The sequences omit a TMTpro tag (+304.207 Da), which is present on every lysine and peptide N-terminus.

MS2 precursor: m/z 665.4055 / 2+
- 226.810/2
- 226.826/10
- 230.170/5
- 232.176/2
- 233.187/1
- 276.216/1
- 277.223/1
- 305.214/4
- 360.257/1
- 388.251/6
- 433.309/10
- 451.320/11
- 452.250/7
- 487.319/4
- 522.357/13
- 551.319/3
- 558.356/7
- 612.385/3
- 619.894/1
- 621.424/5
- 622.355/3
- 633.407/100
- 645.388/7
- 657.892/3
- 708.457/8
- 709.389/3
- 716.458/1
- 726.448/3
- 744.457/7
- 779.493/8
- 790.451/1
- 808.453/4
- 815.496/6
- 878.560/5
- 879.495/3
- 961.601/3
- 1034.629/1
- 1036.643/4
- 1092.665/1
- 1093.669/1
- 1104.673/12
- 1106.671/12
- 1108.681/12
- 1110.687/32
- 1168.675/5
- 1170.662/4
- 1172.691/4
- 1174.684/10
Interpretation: M[+15.9949]VASVAK (high, 99%)
PTMs: oxidation on M1
Theoretical neutral mass: 1328.7983 Da
Precursor error: -1.4 ppm
Intensity explained: 60%
Cleavages seen: 6 of 6
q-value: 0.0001
Stretches of unproven order: none
Fragment assignments:
* 633.407 = precursor-CH4SO++
* 522.357 = y_2
* 451.320 = y_1
* 433.309 = y_1-H2O
* 708.457 = y_4
* 779.493 = y_5
* 744.457 = b_5-CH4SO
* 558.356 = b_3-CH4SO
* 452.250 = b_1
* 645.388 = b_4-CH4SO
* 815.496 = b_6-CH4SO
* 878.560 = y_6
* 621.424 = y_3
* 487.319 = b_2-CH4SO
* 808.453 = b_5
* 305.214 = cleaved tag
* 551.319 = b_2
* 709.389 = b_4
* 622.355 = b_3
* 879.495 = b_6
* 790.451 = b_5-H2O

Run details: Proteins were cut into peptides with trypsin. Which instrument? Orbitrap Fusion Lumos.